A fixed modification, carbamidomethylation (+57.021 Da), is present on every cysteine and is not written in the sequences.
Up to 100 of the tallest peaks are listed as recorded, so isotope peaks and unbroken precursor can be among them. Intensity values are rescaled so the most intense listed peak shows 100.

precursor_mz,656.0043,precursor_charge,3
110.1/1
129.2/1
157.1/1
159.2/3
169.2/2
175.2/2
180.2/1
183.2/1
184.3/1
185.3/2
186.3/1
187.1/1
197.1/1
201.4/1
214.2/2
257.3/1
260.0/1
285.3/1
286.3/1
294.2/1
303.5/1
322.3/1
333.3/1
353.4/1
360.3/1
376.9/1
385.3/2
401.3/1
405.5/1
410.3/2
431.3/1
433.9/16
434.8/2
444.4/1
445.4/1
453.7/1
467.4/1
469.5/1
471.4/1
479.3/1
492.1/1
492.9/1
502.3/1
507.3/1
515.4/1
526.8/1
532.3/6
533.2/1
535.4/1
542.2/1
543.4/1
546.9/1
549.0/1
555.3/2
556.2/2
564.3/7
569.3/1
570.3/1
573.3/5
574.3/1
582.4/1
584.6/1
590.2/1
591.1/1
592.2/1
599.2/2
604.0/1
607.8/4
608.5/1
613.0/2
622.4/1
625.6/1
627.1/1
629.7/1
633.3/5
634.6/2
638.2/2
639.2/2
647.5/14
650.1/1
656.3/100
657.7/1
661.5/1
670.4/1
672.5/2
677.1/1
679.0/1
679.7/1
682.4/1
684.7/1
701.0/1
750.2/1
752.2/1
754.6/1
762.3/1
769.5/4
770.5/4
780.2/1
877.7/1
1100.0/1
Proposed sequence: VNPFRPGDSEPPVAAGAQR as its M+1 isotope, strong, 85%; else VNPFR[Deamidated]PGDSEPPVAAGAQR, very weak, 5%
Deamidation and a 13C precursor both add about 1 Da.
Mods: none | Calculated monoisotopic mass: 1963.9864 Da | Bonds covered: 9 of 18 | Source protein: Zyxin (Zyx, Q62523) | Organism: Mus musculus | Precursor neutral mass: 1964.991 Da (M+1 peak) | Order not shown by the fragments: V1-N2, P3-F4, R5-E10, G16-Q18
Fragment annotation under the best match: y_1-H2O 157.1, y_1 175.2, b_2-NH3 197.1, b_2 214.2, b_3-NH3 294.2, y_4 431.3, y_9++ 433.9, y_5 502.3, y_6-H2O 555.3, y_6 573.3, y_6 13C 574.3, b_12++ 647.5, y_7 672.5, y_15++ 754.6, y_8 769.5

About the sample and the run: The sample comes from Mus musculus. The sample: material: retina; genotype: RhoP23H/WT heterozygous; health: retinitis pigmentosa model (autosomal dominant). The proteins had been digested by trypsin. Precursors were fragmented using HCD; instrument: Orbitrap Fusion Lumos. Fragment m/z values are accurate only to about 0.5.